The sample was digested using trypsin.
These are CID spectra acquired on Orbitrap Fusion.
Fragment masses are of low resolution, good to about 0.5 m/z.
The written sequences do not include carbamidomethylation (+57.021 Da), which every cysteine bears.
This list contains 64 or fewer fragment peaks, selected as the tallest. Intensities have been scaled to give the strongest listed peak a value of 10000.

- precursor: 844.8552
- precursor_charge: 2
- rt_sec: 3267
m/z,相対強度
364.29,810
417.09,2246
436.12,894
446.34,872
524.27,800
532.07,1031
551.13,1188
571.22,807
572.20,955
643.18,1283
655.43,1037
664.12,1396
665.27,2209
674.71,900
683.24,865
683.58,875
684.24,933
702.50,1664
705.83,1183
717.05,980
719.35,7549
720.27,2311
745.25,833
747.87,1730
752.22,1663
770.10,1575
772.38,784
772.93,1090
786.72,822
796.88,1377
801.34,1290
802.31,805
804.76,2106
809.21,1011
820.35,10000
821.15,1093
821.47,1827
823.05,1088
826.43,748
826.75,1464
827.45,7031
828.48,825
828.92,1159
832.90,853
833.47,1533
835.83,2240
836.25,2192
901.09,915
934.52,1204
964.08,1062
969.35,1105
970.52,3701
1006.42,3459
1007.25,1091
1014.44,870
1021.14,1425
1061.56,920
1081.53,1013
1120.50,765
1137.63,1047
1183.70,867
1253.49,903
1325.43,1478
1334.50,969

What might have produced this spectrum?
AYETSMSVTPADECK
ID confidence: 99%

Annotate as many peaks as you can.
436.12,y3
551.13,y4
719.35,y6
820.35,y7
1006.42,y9
1137.63,y10
1325.43,y12
364.29,b3
683.24,b6
770.10,b7
970.52,b9
1253.49,b12
665.27,b6-H2O
752.22,b7-H2O
524.27,a5
835.83,precursor-H2O++
720.27,y6 isotope
1007.25,y9 isotope

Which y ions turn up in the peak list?
y3, y4, y6, y7, y9, y10 and y12.

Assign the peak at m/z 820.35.
Identity of m/z 820.35: y7 - the last 7 residues (TPADECK), charge 1+.

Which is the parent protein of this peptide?
PX domain-containing protein (AB1Y20_023357, A0AB34JDM4), residues 429 to 443.

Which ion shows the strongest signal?
The signal at m/z 820.35 corresponds to y7, namely the last 7 residues (TPADECK), charge 1+.